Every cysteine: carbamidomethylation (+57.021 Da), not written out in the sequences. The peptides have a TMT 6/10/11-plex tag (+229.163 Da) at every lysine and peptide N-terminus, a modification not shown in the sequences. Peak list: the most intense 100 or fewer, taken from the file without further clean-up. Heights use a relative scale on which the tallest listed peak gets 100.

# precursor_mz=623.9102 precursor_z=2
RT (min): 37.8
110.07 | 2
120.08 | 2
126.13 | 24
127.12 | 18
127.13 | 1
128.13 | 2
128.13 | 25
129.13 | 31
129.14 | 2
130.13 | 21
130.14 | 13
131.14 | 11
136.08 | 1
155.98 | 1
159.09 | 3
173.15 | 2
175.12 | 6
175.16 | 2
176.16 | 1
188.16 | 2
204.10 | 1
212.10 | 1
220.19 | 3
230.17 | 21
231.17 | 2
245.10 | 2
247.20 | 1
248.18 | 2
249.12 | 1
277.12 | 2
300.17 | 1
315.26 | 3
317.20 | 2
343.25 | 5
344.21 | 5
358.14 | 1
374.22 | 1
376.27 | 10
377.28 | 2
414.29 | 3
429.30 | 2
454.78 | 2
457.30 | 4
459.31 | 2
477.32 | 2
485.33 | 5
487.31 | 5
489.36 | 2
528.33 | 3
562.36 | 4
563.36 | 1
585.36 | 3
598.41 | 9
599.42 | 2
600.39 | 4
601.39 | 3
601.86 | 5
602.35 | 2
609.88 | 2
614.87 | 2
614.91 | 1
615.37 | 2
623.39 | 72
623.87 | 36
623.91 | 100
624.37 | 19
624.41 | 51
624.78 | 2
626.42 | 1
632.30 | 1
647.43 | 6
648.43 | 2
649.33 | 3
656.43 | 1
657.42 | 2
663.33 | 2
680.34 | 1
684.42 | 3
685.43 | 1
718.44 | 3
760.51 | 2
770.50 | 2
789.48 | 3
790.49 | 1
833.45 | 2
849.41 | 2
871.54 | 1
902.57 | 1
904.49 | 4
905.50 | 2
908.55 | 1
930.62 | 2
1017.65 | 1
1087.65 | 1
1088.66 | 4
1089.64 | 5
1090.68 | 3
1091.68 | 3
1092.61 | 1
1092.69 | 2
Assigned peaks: 376.27: y1 | 477.32: y2 | 647.43: y4 | 760.51: y5 | 930.62: y7 | 317.20: b1 | 374.22: b2 | 487.31: b3 | 600.39: b4 | 657.42: b5 | 770.50: b6 | 871.54: b7 | 457.30: y7-NH3^2 | 459.31: a3 | 614.91: parent-H2O^2 | 623.91: parent^2 | 230.17: whole tag | 126.13: tag reporter | 127.12: tag reporter | 127.13: tag reporter | 128.13: tag reporter | 128.13: tag reporter | 129.13: tag reporter | 129.14: tag reporter | 130.13: tag reporter | 130.14: tag reporter | 131.14: tag reporter | 231.17: whole tag 13C | 377.28: y1 13C | 601.39: b4 13C | 624.41: parent^2 13C | 648.43: y4 13C
Sequences that fit: {"SGLIGLTK": "very high, 99%"}
Monoisotopic mass: 1245.8062 Da
Precursor mass error: -0.3 ppm
Share of listed intensity explained: 57%
Bond coverage: 7 of 7
Measured neutral mass: 1245.806 Da
Order not shown by the fragments: none
Likely interfering peptide: TMNSWIPNAHIK [z=3] - 489.36: y2 | 626.42: y3 | 663.33: b4 | 849.41: b5 | 908.55: y6

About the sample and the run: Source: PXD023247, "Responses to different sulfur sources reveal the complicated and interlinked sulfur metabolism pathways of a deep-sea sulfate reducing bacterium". Sampled organism(s): Oceanidesulfovibrio marinus. Recorded for this sample: run type: fraction series; strain: CS1; material: cells. Cleavage enzyme: trypsin. Acquisition details: instrument Q Exactive Plus, fragmentation HCD.